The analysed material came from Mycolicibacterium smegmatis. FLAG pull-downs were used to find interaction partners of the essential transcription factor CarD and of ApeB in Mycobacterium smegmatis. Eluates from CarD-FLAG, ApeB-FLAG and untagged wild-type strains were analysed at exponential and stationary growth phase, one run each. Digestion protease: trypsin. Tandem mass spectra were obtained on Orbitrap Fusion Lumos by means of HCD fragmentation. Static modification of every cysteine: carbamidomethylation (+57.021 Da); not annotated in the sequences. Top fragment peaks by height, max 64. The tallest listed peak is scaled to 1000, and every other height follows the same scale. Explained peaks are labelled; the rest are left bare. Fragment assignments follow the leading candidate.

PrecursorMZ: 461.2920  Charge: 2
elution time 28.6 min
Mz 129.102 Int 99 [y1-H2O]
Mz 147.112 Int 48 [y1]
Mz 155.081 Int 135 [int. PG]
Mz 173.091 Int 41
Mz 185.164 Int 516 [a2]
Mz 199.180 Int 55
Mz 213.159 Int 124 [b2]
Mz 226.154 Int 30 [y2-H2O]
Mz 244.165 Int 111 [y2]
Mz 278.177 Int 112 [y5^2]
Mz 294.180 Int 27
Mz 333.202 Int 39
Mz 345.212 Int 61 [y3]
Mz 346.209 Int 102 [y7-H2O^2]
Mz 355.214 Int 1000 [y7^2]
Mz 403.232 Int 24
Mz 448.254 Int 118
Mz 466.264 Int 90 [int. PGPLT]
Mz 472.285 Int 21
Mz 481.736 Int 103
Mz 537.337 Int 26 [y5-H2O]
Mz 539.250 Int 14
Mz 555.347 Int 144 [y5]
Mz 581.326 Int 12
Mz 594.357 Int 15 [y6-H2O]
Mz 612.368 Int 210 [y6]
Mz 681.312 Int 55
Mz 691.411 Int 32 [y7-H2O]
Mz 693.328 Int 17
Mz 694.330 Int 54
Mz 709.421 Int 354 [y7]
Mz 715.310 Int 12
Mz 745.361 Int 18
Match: LVPGPLTPK (confidence 0.99)
Modified residues: none; Calculated mass: 920.5695 Da; Precursor mass error: -0.1 ppm; Explained intensity: 84%; Bond coverage: 6 of 8; Measured neutral mass: 920.569 Da; Residues whose order the peaks leave open: L1-V2, P5-L6